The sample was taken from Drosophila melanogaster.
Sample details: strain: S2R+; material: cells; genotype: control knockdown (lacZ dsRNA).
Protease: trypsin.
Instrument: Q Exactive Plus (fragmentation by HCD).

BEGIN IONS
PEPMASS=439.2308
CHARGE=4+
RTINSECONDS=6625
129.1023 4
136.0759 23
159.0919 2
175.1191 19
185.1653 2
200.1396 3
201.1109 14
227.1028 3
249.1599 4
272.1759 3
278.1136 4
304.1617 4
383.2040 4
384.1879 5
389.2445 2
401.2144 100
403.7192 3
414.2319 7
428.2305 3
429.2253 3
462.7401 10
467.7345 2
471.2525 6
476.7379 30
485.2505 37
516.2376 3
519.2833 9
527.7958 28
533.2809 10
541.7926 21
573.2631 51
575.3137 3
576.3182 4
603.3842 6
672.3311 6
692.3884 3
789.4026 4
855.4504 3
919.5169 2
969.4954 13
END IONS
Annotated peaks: 136.0759 imm. Y, 175.1191 y1, 201.1109 y3++, 227.1028 internal PE, 278.1136 internal YN, 304.1617 y2, 383.2040 y3-H2O, 384.1879 y3-NH3, 401.2144 y3, 428.2305 b6++, 476.7379 b7-NH3++, 485.2505 b7++, 516.2376 y4, 533.2809 b8-NH3++, 541.7926 b8++, 573.2631 y5, 672.3311 y6, 692.3884 b5, 855.4504 b6, 969.4954 b7
Proposed peptide: KRFPYYNIVGDPER
Certainty: confident
Also possible: none
Theoretical neutral mass: 1752.8948 Da
Error: -0.4 ppm
Observed mass: 1752.894 Da
Order taken from the database: K1-Y5